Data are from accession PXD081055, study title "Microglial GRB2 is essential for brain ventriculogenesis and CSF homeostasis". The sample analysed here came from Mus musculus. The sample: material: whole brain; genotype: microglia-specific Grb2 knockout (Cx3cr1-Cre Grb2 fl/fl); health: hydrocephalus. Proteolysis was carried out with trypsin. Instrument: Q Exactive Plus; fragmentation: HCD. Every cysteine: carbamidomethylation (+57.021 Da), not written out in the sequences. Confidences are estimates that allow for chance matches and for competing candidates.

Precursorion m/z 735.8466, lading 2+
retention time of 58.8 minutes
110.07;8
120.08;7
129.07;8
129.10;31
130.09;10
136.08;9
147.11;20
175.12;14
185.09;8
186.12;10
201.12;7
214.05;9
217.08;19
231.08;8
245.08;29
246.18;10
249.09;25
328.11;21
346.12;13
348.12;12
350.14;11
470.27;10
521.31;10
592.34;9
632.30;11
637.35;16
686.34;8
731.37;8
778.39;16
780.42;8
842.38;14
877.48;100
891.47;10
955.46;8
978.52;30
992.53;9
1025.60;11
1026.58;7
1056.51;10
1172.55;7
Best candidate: DETM(+15.99)TPSTAFQVK
Confidence: 90%
Lower-ranked matches: -
PTMs: oxidation on M4
Mass error: +5.3 ppm
Source protein: Contactin-1 (Cntn1, P12960)
Position in protein: 773-785
Protein's organism: Mus musculus
Residues whose order the peaks leave open: D1-E2, S7-T8, F10-Q11
Ion assignments: y1 at 147.11, y2 at 246.18, y4 at 521.31, y5 at 592.34, y7 at 780.42, y8 at 877.48, y9 at 978.52, b2 at 245.08, b3 at 346.12, y1-H2O at 129.10, y1-NH3 at 130.09, b3-H2O at 328.11, a2 at 217.08, internal PS at 185.09, internal TM(+15.99)-H2O at 231.08, internal TM(+15.99) at 249.09, internal TM(+15.99)T at 350.14, internal PSTAFQ at 632.30, Imm-F at 120.08